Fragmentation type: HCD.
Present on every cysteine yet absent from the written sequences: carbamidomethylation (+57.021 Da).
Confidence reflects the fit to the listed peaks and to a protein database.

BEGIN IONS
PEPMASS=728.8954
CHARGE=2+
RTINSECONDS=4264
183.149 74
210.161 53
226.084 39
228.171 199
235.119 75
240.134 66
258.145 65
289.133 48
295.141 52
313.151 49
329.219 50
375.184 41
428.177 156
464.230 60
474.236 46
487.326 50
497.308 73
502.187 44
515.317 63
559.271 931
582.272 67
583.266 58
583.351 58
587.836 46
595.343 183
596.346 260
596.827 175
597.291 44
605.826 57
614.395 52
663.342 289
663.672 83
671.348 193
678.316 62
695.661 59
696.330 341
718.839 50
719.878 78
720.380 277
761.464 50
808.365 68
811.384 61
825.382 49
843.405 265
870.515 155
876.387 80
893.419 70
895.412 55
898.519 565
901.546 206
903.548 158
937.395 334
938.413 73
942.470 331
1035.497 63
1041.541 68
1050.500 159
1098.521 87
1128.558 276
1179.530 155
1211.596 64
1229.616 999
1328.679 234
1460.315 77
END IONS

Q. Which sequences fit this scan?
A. KVTSVVFHPSQDL
Confidence in the match: 99%
Other contenders: none

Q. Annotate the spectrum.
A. {"1229.616": "y11+", "559.271": "y5+", "898.519": "b8+", "696.330": "y6+", "942.470": "y8+", "663.342": "b12++", "720.380": "parent-NH3++", "1128.558": "y10+", "843.405": "y7+", "1328.679": "y12+", "228.171": "b2+", "596.827": "b11-H2O++", "428.177": "int. PSQD", "870.515": "a8+", "719.878": "parent-H2O++", "235.119": "int. HP", "497.308": "b5-H2O+", "1041.541": "y9+", "1211.596": "y11-H2O+", "515.317": "b5+", "678.316": "y6-H2O+", "605.826": "b11++", "210.161": "b2-H2O+", "295.141": "int. PSQ-H2O", "614.395": "b6+", "329.219": "b3+", "761.464": "b7+", "487.326": "a5+", "825.382": "y7-H2O+", "313.151": "int. PSQ", "375.184": "y3+"}

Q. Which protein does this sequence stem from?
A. Pre-mRNA-processing factor 19 (PRPF19, Q9UMS4), residues 266 to 278.

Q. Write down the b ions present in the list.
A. b2, b3, b5, b6, b7, b8, b11 and b12.